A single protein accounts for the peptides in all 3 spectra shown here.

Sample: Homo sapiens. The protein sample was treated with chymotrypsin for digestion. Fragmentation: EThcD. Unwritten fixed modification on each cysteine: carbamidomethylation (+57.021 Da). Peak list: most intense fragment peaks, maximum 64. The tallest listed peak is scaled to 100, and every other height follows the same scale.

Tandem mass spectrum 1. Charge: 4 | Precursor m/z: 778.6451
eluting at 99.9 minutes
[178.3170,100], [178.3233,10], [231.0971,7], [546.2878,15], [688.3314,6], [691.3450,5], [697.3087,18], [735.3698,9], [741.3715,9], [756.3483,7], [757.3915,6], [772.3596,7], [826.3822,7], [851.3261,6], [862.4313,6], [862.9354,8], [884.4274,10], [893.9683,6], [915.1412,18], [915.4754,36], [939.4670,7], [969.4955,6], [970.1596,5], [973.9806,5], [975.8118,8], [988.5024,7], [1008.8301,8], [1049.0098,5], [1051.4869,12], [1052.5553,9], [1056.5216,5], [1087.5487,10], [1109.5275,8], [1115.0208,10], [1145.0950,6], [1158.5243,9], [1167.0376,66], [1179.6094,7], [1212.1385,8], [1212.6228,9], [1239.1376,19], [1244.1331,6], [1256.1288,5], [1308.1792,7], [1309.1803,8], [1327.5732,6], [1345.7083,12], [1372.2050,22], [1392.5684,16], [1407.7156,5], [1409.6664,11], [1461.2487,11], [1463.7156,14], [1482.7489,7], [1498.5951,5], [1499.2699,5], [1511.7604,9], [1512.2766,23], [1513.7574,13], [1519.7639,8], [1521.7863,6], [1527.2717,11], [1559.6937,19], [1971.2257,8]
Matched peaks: y21++ (1212.1385), z7+ (826.3822), z8+ (939.4670), z9+ (1052.5553), z15++ (884.4274), z26+++ (975.8118), z27+++ (1008.8301), b21+++ (757.3915), c6+ (546.2878), c13+ (1345.7083), c17++ (893.9683), c18++ (973.9806), c20++ (1087.5487), c22++ (1179.6094), c23++ (1244.1331), c24++ (1308.1792), c25++ (1372.2050), c25+++ (915.1412), c26+++ (969.4955), c27+++ (988.5024), y27-H2O++ (1511.7604), c25+++ 13C (915.4754)
Candidate: AVAATDCIAKEVVDPTKCNLLAEKQYGF
Est. probability: 99%

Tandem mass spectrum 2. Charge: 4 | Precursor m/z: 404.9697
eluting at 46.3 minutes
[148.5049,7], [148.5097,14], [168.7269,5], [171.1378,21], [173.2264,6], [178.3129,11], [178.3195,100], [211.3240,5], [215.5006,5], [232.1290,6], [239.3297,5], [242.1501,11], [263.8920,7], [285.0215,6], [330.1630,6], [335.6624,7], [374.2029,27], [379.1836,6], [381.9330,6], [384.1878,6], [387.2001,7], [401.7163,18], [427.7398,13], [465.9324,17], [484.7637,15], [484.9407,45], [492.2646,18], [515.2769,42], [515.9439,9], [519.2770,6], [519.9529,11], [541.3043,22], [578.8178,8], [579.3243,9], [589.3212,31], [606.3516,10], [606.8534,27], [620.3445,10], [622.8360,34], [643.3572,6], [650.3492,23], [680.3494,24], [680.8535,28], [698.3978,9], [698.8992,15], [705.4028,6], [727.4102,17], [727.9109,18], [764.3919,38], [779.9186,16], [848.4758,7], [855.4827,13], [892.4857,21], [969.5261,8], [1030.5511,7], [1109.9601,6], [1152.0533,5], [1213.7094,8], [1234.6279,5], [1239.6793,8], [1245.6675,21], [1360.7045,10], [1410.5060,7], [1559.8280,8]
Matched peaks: y13+++ (515.9439), z3+ (379.1836), z5+ (589.3212), z7++ (427.7398), z8++ (484.7637), z9++ (541.3043), z10++ (622.8360), z11++ (680.3494), b3+ (242.1501), c4+ (374.2029), c6+ (650.3492), c7+ (764.3919), c8+ (892.4857), c9++ (515.2769), c11+ (1239.6793), c11++ (620.3445), c12++ (698.3978), c12+++ (465.9324), c13+++ (484.9407), z7+H+ (855.4827), z8+H+ (969.5261), z10+H+ (1245.6675), z11+H+ (1360.7045), z11++ 13C (680.8535)
Candidate: AAVDYINKHLPRGY
Est. probability: 99%

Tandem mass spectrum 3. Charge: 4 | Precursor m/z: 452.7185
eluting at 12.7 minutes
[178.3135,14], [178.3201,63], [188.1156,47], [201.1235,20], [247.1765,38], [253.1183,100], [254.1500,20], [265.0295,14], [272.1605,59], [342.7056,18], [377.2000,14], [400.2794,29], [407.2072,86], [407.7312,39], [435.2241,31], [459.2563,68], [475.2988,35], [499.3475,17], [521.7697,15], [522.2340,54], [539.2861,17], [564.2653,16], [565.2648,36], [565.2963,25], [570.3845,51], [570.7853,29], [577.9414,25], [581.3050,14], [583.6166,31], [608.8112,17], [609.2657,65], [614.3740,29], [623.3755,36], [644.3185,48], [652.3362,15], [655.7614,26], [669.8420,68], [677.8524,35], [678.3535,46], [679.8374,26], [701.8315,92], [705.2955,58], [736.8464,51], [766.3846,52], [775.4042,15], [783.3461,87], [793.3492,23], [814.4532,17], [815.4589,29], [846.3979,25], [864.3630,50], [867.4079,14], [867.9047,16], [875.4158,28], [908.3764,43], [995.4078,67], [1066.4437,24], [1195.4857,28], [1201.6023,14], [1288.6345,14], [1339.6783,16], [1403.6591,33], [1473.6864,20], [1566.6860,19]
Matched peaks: y8++ (459.2563), y10++ (565.2963), y10+++ (377.2000), y11++ (608.8112), y12+++ (435.2241), z3+ (400.2794), z4+ (499.3475), z5+ (614.3740), z7+ (814.4532), z7++ (407.7312), z12++ (644.3185), z13++ (701.8315), z15+++ (564.2653), c2+ (247.1765), c3+ (407.2072), c4+ (522.2340), c5+ (609.2657), c7+ (793.3492), c8+ (908.3764), c9+ (995.4078), c10+ (1066.4437), c11+ (1195.4857), c12++ (655.7614), c13++ (705.2955), c14++ (783.3461), c15+++ (565.2648), z7+H+ (815.4589), z11+H+ (1201.6023), z12+H+ (1288.6345), z13+H+ (1403.6591)
Candidate: TKCDSSPDSAEDVRKL
Est. probability: 99%

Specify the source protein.
Alpha-2-HS-glycoprotein (AHSG, P12763, Bos taurus).

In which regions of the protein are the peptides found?
AAVDYINKHLPRGY (43-56), TKCDSSPDSAEDVRKL (130-145), AVAATDCIAKEVVDPTKCNLLAEKQYGF (202-229).

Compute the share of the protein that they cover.
Sequence coverage: 58/359 residues, 16%.